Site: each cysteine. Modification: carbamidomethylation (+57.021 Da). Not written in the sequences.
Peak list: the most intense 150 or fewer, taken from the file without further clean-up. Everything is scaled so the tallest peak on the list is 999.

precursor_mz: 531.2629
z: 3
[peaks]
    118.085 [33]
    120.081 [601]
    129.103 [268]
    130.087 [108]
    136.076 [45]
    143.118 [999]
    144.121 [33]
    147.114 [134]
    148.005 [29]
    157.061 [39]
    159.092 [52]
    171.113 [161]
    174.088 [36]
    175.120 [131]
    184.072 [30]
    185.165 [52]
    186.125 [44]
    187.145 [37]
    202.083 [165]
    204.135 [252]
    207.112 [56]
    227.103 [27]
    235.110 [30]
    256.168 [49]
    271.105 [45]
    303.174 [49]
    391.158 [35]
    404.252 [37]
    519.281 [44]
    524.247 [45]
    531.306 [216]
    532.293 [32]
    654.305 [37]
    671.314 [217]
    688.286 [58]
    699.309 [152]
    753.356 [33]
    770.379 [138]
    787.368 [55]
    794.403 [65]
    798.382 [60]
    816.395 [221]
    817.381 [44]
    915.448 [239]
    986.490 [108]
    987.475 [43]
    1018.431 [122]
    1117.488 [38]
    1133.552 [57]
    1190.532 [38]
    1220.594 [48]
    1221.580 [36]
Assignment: GINSSFAVFQDVTGK with a sodium ion in place of a proton (+21.982 Da) (unlocalised)
Confidence: probable, 90%
Close rivals: none
Source protein: Ketol-acid reductoisomerase, mitochondrial (BJF96_g7234, A0A2J8BXJ1)
Position in protein: 219-233
Neutral mass: 1590.767 Da
What each peak is: y1+ = 147.114, y2+ = 204.135, y4+ = 404.252, y7+ = 816.395, y8+ = 915.448, y9+ = 986.490, y10+ = 1133.552, y11+ = 1220.594, y12++ = 654.305, b2+ = 171.113, y1-H2O+ = 129.103, y1-NH3+ = 130.087, y2-H2O+ = 186.125, y7-H2O+ = 798.382, a2+ = 143.118, internal NS-CO = 174.088, internal NS-H2O = 184.072, internal NS = 202.083, internal SF-CO = 207.112, internal SF = 235.110, F immonium = 120.081, a2+ 13C = 144.121

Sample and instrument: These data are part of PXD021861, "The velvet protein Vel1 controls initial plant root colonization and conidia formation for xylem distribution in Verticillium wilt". Sample organism: Verticillium dahliae JR2. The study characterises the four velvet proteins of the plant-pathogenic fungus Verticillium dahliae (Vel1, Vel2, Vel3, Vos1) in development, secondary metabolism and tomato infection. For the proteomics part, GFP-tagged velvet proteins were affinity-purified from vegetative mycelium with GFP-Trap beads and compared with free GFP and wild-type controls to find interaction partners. Proteins were subjected to digestion with trypsin. Recorded on Q Exactive HF. Note that fragments of known charge are reported as if singly charged.